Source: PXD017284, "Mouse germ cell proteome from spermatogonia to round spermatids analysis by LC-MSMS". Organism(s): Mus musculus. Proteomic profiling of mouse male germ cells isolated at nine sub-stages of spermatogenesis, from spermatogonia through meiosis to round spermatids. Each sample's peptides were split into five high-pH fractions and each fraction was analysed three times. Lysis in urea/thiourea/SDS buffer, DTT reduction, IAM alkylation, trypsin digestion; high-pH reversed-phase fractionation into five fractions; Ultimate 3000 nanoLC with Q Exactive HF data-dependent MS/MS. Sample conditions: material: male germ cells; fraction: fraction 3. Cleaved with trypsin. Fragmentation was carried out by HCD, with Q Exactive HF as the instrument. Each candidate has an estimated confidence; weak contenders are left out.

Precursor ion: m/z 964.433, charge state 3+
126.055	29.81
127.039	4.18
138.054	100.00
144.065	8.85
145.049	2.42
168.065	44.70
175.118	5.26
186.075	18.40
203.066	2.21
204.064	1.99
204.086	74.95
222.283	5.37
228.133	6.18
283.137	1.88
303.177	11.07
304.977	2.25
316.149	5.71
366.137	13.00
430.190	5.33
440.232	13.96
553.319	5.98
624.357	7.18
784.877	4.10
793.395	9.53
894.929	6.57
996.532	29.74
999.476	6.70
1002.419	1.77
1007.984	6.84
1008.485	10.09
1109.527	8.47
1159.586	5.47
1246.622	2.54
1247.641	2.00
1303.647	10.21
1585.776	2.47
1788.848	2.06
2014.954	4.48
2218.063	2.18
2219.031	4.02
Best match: SDLNPANGSYPFQALHQR plus an N-glycan near 876 Da; its composition is open (probable)
Neutral mass: 2890.277 Da
What each peak is: 138.054 ox HexNAc fragment | 204.086 ox HexNAc | 168.065 ox HexNAc-2H2O | 996.532 y8 | 186.075 ox HexNAc-H2O | 440.232 y3 | 366.137 ox HexHexNAc | 303.177 y2 | 1303.647 y11 | 1008.485 Y0(2+) 13C | 793.395 y14(2+) | 144.065 ox HexNAc fragment | 1109.527 Y1(2+) | 624.357 y5 | 1007.984 Y0(2+) | 228.133 internal LN | 553.319 y4 | 316.149 b3 | 1159.586 y9 | 430.190 b4 | 175.118 y1 | 2014.954 Y0 | 784.877 y14-17(2+) | 1246.622 y10 | 1585.776 y14 | 203.066 b2 | 2218.063 Y1 | 283.137 internal NPA | 1002.419 b10-17